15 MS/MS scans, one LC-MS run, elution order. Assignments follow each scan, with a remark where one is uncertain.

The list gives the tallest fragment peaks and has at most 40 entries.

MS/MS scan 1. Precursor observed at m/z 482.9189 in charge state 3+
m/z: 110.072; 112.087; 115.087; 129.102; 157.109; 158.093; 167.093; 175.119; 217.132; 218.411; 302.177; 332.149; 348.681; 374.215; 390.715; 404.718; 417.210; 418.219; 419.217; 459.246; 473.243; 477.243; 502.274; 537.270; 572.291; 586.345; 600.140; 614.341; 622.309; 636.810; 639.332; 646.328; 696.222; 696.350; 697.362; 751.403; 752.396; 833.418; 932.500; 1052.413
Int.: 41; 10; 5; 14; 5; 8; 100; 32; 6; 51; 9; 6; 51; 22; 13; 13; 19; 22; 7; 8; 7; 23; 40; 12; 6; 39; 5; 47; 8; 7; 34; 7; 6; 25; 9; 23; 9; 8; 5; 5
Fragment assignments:
mz,ion
175.119,y1
374.215,y3
502.274,y4
696.350,y5
348.681,y5^2+
833.418,y6
417.210,y6^2+
572.291,y10^2+
418.219,b4
614.341,b6
751.403,b7
473.243,b8^2+
537.270,b9^2+
157.109,y1-18
158.093,y1-17
586.345,a6
477.243,p-17^3+
332.149,int HH(cam)
110.072,imm H
112.087,imm R-17
Candidate sequences:
* RFGGPVHH(cam)QAQR	about even, 60%
* RFGGPVH(cam)HQAQR	less likely, 10%

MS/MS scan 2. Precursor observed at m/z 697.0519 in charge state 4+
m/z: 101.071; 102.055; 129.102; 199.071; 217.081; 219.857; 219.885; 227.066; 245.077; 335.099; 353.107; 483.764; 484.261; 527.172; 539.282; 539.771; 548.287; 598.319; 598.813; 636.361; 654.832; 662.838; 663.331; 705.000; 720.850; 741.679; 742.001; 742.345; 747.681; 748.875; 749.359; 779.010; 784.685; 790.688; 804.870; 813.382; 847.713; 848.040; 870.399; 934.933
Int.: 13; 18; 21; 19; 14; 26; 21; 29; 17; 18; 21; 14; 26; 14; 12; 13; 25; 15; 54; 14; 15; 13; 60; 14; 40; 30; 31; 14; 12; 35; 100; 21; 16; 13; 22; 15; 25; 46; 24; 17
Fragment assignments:
mz,ion
483.764,y8^2+
548.287,y9^2+
598.813,y10^2+
663.331,y11^2+
720.850,y12^2+
749.359,y13^2+
813.382,y14^2+
870.399,y15^2+
934.933,y16^2+
747.681,y19^3+
790.688,y20^3+
847.713,y22^3+
245.077,b2
636.361,y5-17
539.771,y9-17^2+
804.870,y14-17^2+
227.066,b2-18
527.172,b5-18
102.055,a1
217.081,a2
101.071,imm Q
848.040,y22^3+ M+1
Candidate sequences:
* EDGNEEDKENQGDETQ(deam)GQQPPQRR	about even, 40%
* EDGNEEDKENQGDETQGQ(deam)QPPQRR	less likely, 25%
* EDGNEEDKENQGDETQGQQ(deam)PPQRR	less likely, 25%
* EDGNEEDKENQGDETQGQQPPQ(deam)RR	less likely, 10%

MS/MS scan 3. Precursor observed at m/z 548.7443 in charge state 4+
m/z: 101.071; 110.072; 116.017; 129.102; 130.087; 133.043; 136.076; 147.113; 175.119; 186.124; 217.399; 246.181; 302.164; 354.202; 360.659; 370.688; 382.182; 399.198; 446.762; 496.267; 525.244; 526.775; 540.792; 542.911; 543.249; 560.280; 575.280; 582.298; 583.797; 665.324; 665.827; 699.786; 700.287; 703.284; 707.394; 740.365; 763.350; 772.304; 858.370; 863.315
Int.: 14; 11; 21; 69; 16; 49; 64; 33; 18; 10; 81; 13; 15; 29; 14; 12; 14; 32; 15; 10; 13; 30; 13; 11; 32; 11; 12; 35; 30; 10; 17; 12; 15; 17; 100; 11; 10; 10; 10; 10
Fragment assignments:
mz,ion
175.119,y1
707.394,y6
354.202,y6^2+
446.762,y8^2+
526.775,y9^2+
583.797,y10^2+
665.324,y11^2+
543.249,b4
703.284,b5
863.315,b6
575.280,y10-17^2+
525.244,b4-18
186.124,int GK
101.071,imm Q
110.072,imm H
133.043,imm C(cam)
136.076,imm Y
Candidate sequences:
* EREQC(cam)C(cam)YNC(cam)GKPGH(cam)LAR	more likely than not, 70%

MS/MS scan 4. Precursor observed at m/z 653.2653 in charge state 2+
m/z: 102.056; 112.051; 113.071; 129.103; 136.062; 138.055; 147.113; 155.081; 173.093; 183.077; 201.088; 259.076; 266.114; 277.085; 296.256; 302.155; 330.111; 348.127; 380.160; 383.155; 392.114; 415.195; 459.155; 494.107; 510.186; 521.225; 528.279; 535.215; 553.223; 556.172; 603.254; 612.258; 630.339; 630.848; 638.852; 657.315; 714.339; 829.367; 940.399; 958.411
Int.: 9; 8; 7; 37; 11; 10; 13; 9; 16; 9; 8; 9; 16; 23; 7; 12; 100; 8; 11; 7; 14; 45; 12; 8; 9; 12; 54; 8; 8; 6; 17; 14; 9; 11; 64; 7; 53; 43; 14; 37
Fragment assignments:
mz,ion
147.113,y1
415.195,y4
528.279,y5
657.315,y6
714.339,y7
829.367,y8
958.411,y9
553.223,y10^2+
201.088,b2
348.127,b3
129.103,y1-18
940.399,y9-18
521.225,y10-64^2+
183.077,b2-18
330.111,b3-18
459.155,b4-18
102.056,a1
173.093,a2
259.076,int M(ox)E-18
277.085,int M(ox)E
392.114,int M(ox)ED
Candidate sequences:
* EAM(ox)EDGEID(-h2o)GNK	highly likely, 85%
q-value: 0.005

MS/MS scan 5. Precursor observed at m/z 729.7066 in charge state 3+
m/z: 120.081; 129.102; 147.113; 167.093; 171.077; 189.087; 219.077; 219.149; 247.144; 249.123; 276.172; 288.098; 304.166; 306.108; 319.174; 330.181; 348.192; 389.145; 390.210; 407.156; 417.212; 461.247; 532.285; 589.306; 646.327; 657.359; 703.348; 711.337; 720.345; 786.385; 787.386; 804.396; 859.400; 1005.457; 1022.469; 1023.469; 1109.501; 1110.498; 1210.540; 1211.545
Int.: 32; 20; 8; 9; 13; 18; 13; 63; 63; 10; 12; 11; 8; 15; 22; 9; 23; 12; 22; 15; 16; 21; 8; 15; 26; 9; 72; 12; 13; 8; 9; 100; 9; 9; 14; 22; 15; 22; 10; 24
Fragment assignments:
mz,ion
147.113,y1
657.359,y6
129.102,y1-18
Candidate sequences:
* RDQNYPGAIAIH(cam)HPNVAEK	less likely, 15%
* RDQNYPGAIAIHH(cam)PNVAEK	less likely, 15%
* RD(cam)QNYPGAIAIHHPNVAEK	less likely, 5%

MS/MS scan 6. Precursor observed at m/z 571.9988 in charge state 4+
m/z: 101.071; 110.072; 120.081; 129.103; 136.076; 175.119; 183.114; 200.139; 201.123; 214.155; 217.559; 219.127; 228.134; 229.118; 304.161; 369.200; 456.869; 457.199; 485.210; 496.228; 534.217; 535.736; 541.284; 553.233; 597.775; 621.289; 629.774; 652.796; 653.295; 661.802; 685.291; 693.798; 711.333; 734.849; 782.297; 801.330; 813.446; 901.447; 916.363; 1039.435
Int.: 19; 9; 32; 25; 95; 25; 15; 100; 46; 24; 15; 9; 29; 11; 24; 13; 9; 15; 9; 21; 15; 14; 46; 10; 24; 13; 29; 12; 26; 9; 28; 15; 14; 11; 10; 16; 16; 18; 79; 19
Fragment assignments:
mz,ion
175.119,y1
485.210,y7^2+
535.736,y8^2+
629.774,y10^2+
693.798,y11^2+
711.333,y5-64
597.775,y10-64^2+
661.802,y11-64^2+
685.291,y11-17^2+
782.297,b7-18
101.071,imm Q
110.072,imm H
120.081,imm F
136.076,imm Y
Candidate sequences:
* YGDSEFTVQSTTGHC(cam)VH(cam)M(ox)R	less likely, 20%
* YGDSEFTVQSTTGH(cam)C(cam)VHM(ox)R	less likely, 20%

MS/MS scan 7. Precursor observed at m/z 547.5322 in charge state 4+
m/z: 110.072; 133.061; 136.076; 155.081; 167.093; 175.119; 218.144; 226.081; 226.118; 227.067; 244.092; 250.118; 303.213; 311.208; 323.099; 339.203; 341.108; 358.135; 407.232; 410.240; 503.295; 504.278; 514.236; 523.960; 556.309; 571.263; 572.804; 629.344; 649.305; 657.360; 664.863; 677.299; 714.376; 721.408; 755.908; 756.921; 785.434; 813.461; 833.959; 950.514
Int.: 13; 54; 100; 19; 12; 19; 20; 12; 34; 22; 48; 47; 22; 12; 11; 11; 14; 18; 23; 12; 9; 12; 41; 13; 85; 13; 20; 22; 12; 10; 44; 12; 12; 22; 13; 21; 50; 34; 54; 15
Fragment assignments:
mz,ion
175.119,y1
303.213,y2
503.295,y4
813.461,y7
407.232,y7^2+
950.514,y8
572.804,y9^2+
629.344,y10^2+
664.863,y11^2+
721.408,y12^2+
756.921,y13^2+
785.434,y14^2+
523.960,y14^3+
833.959,y15^2+
556.309,y15^3+
244.092,b2
358.135,b3
226.081,b2-18
227.067,b2-17
341.108,b3-17
155.081,int PG
226.118,int PGA
339.203,int PGAI
410.240,int PGAIA
110.072,imm H
136.076,imm Y
Candidate sequences:
* DQNYPGAIAIH(cam)HPNVAEKR	about even, 45%
* DQNYPGAIAIHH(cam)PNVAEKR	less likely, 30%

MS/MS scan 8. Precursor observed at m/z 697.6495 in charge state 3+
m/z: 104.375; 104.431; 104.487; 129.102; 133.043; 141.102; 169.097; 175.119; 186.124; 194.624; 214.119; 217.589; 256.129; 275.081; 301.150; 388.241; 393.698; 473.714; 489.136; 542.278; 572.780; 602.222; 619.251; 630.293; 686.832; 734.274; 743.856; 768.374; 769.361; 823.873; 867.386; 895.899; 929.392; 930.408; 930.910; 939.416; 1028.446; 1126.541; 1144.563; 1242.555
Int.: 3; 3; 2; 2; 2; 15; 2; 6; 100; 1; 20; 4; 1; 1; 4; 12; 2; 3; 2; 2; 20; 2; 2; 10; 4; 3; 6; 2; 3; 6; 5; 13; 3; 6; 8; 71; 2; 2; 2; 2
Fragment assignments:
mz,ion
175.119,y1
388.241,y3
194.624,y3^2+
393.698,y7^2+
473.714,y8^2+
1144.563,y10
572.780,y10^2+
630.293,y11^2+
686.832,y12^2+
743.856,y13^2+
823.873,y14^2+
867.386,y15^2+
895.899,y16^2+
939.416,y17^2+
214.119,b2
301.150,b3
542.278,y5-18
768.374,y7-18
769.361,y7-17
1126.541,y10-18
1242.555,y11-17
930.408,y17-18^2+
930.910,y17-17^2+
1028.446,b10-18
186.124,a2
275.081,int C(cam)N
133.043,imm C(cam)
Candidate sequences:
* (cam)-GVSGSC(cam)NIDVVC(cam)PEGDGRR	more likely than not, 70%

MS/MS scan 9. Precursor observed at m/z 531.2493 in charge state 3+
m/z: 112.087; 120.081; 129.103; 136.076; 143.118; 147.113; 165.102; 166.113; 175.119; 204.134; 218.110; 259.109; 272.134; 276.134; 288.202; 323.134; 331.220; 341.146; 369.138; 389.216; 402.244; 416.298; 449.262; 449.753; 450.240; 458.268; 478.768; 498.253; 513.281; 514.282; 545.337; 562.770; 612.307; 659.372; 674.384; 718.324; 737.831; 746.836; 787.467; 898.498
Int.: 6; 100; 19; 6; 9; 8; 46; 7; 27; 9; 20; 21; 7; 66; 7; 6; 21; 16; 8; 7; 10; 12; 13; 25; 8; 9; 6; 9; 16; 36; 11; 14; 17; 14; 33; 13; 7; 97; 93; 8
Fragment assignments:
mz,ion
175.119,y1
331.220,y2
166.113,y2^2+
498.253,y8^2+
562.770,y9^2+
612.307,y10^2+
718.324,y12^2+
746.836,y13^2+
369.138,b4
737.831,y13-18^2+
129.103,a2
341.146,a4
112.087,imm R-17
120.081,imm F
Candidate sequences:
* VGD(-h2o)DVEFEVSSDRR	about even, 45%
* VGDD(-h2o)VEFEVSSDRR	about even, 45%

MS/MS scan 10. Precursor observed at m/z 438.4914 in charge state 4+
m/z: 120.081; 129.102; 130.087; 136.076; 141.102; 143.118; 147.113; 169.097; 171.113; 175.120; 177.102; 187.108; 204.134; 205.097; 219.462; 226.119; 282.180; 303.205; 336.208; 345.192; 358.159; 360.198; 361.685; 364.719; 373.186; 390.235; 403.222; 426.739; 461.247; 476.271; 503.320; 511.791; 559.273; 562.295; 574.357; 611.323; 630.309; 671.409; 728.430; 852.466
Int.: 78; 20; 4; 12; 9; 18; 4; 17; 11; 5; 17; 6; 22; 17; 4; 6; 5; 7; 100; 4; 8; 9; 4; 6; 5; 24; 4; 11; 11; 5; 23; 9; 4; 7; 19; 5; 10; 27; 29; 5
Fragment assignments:
mz,ion
147.113,y1
611.323,y5
852.466,y7
426.739,y7^2+
476.271,y8^2+
511.791,y9^2+
559.273,b5
630.309,b6
129.102,y1-18
130.087,y1-17
361.685,y6-17^2+
562.295,b11-17^2+
Candidate sequences:
* SKVDEAVAVLQAH(cam)QAK	less likely, 35%

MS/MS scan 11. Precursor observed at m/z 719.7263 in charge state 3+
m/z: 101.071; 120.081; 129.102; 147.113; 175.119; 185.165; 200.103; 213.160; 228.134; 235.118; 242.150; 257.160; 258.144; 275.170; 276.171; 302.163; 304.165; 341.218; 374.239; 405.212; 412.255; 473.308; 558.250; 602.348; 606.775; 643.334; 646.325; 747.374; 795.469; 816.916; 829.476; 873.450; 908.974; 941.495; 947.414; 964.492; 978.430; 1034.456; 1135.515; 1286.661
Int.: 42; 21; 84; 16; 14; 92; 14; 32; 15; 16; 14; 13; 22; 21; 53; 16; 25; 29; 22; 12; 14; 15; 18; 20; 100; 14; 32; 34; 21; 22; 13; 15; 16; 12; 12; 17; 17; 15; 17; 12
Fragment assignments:
mz,ion
147.113,y1
275.170,y2
374.239,y3
473.308,y4
602.348,y5
829.476,y7
1286.661,y11
816.916,y14^2+
873.450,y15^2+
908.974,y16^2+
213.160,b2
341.218,b3
412.255,b4
129.102,y1-18
257.160,y2-18
258.144,y2-17
941.495,y8-17
964.492,y17-17^2+
185.165,a2
101.071,imm Q
Candidate sequences:
* VIQALAM(ox)KGD(cam)VENIEVVQK	more likely than not, 70%

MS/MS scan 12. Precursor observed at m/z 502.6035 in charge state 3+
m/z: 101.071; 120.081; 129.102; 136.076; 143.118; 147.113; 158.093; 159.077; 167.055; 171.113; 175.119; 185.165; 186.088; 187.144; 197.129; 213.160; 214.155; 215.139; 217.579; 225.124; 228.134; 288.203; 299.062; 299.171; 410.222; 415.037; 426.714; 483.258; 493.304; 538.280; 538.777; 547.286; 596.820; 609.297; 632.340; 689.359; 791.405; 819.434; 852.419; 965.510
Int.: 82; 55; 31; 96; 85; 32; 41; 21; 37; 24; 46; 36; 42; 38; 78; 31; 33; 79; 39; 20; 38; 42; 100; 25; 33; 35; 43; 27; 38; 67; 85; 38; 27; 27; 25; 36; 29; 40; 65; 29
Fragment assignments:
mz,ion
147.113,y1
689.359,y5
852.419,y6
426.714,y6^2+
965.510,y7
483.258,y7^2+
547.286,y8^2+
596.820,y9^2+
632.340,y10^2+
129.102,y1-18
538.280,y8-18^2+
538.777,y8-17^2+
225.124,b2-18
215.139,a2
299.171,int AVQ
101.071,imm Q
136.076,imm Y
Candidate sequences:
* ELAVQIYE(cam)EARK	less likely, 35%
* ELAVQIYEE(cam)ARK	less likely, 35%

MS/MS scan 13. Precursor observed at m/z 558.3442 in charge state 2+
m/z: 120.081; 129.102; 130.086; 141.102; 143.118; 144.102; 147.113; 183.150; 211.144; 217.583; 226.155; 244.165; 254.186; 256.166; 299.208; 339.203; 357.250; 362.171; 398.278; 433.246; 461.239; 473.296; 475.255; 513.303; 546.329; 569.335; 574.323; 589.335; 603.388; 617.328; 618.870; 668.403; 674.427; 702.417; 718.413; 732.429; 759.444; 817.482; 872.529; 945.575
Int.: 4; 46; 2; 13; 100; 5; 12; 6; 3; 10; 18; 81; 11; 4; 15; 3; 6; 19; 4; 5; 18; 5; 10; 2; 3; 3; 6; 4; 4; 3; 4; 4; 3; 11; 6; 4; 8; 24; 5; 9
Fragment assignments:
mz,ion
147.113,y1
244.165,y2
357.250,y3
603.388,y5
718.413,y6
817.482,y7
945.575,y8
473.296,y8^2+
299.208,b2
398.278,b3
513.303,b4
759.444,b6
872.529,b7
129.102,y1-18
130.086,y1-17
226.155,y2-18
143.118,a1
183.150,int IP-28
211.144,int IP
362.171,int VDF
461.239,int VDFV
475.255,int DFVI
120.081,imm F
Candidate sequences:
* (cam)-IKVDFVIPK	highly likely, 85%
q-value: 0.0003

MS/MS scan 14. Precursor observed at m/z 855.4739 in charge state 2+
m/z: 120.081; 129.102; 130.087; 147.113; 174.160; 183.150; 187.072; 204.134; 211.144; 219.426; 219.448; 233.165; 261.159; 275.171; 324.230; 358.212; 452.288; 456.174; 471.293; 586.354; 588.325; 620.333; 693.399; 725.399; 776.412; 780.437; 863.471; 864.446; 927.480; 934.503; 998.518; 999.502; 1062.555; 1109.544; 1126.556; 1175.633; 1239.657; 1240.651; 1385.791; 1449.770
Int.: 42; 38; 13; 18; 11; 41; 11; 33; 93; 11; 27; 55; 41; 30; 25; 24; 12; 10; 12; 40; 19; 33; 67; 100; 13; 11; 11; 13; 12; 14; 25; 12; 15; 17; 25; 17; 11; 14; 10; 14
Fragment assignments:
mz,ion
147.113,y1
204.134,y2
275.171,y3
586.354,y6
780.437,y7
927.480,y8
998.518,y9
1126.556,y10
1239.657,y11
620.333,y11^2+
1449.770,y13
725.399,y13^2+
261.159,b2
358.212,b3
471.293,b4
129.102,y1-18
130.087,y1-17
863.471,y8-64
1109.544,y10-17
1385.791,y13-64
693.399,y13-64^2+
233.165,a2
183.150,int PL-28
211.144,int PL
324.230,int PLI
452.288,int PLIQ
120.081,imm F
1240.651,y11 M+1
Candidate sequences:
* LFPLIQAM(ox)H(cam)PTLAGK	highly likely, 90%
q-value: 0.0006

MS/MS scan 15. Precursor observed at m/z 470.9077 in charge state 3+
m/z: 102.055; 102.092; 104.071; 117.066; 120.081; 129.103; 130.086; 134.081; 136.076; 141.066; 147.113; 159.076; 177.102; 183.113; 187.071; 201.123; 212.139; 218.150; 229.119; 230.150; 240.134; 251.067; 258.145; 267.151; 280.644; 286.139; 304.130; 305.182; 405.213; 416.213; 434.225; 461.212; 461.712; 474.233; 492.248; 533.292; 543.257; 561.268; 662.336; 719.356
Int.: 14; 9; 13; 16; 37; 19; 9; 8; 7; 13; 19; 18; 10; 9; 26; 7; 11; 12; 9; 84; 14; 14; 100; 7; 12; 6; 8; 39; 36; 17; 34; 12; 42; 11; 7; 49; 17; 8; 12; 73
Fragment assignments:
mz,ion
147.113,y1
218.150,y2
305.182,y3
434.225,y4
533.292,y5
267.151,y5^2+
662.336,y6
719.356,y7
258.145,b2
405.213,b3
492.248,b4
129.103,y1-18
130.086,y1-17
201.123,y2-17
416.213,y4-18
240.134,b2-18
474.233,b4-18
561.268,b5-18
117.066,a1
230.150,a2
141.066,int SA-18
159.076,int SA
187.071,int GE
229.119,int EV
286.139,int GEV
102.055,imm E
120.081,imm F
Candidate sequences:
* (cam)-SLFSSIGEVESAK	more likely than not, 75%

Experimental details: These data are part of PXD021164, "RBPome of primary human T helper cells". The analysed material came from Homo sapiens. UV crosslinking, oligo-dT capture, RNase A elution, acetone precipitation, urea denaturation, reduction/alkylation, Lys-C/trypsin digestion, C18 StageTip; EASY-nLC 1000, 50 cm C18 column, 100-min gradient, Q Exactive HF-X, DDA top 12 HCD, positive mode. Proteolysis was carried out with trypsin. Dissociation method: HCD.